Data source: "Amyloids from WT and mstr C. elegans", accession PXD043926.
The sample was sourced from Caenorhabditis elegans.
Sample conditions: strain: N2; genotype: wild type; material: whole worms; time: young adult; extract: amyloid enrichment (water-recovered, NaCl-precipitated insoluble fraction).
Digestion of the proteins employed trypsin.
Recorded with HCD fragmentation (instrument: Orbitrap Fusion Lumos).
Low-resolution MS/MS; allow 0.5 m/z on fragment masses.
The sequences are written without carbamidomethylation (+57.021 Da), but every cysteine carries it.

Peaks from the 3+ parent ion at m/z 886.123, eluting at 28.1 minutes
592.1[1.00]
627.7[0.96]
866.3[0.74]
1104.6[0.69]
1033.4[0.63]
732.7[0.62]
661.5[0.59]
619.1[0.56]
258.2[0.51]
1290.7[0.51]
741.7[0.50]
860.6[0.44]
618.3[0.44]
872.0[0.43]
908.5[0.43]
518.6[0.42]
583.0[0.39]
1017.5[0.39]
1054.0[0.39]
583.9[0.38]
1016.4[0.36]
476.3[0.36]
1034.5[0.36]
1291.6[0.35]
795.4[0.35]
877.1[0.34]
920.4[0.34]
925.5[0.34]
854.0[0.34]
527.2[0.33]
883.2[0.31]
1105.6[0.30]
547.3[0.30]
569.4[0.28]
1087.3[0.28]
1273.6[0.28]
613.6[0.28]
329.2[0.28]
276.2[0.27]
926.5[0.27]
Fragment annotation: 276.2 y2+ +EK, 476.3 y4+ +SL, 547.3 y5+ +A, 661.5 y6+ +N, 1033.4 y9+ +NSK[+43.0058], 1104.6 y10+ +A, 1290.7 y12+ +DA, 866.3 y16++, 569.4 b5+, 925.5 b8+ +NEL, 592.1 b10++ +QE, 627.7 b11++ +A, 741.7 b13++ +LD, 1273.6 y12-NH3+, 1034.5 y9+ isotope, 1105.6 y10+ isotope, 1291.6 y12+ isotope
Best candidate: QAQKINELQEALDAANSK[+43.0058]NASLEK, 90%
From protein: Myosin-4 (unc-54, P02566) | Species: Caenorhabditis elegans | Neutral mass: 2655.347 Da | Residues whose order the peaks leave open: Q1-I5, N6-L8, Q9-E10, N16-K18, S21-L22, E23-K24